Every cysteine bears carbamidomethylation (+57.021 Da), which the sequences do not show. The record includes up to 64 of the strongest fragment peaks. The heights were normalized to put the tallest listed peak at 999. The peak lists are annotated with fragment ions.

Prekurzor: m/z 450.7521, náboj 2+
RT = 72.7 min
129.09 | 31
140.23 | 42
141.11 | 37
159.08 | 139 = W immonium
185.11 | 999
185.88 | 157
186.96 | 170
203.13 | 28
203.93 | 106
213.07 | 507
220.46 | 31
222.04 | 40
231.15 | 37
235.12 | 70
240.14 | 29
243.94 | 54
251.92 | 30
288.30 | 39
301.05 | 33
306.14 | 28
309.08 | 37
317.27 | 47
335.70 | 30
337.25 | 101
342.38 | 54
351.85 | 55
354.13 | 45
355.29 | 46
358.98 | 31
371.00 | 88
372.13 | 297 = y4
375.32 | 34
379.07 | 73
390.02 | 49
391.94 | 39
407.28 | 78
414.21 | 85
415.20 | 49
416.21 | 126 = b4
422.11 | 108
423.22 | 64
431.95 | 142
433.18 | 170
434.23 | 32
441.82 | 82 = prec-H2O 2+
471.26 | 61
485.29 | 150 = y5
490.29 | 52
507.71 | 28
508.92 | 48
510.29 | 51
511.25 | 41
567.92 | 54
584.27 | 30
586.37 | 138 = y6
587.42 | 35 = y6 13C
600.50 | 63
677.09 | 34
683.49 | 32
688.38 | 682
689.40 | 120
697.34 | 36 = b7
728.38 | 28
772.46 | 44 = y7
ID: AGWTLPAGK
How sure: confident, 99%
Modifications: none
Formula: C42H65N11O11
Intensity explained: 17%
Cleavages seen: 5 of 8
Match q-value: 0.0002
Precursor neutral mass: 899.490 Da

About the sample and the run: This one is from Escherichia coli. Sample details: material: cells. enzyme=trypsin. Instrument: LTQ Orbitrap Elite, CID. The fragment scans are low resolution (about ±0.5 m/z).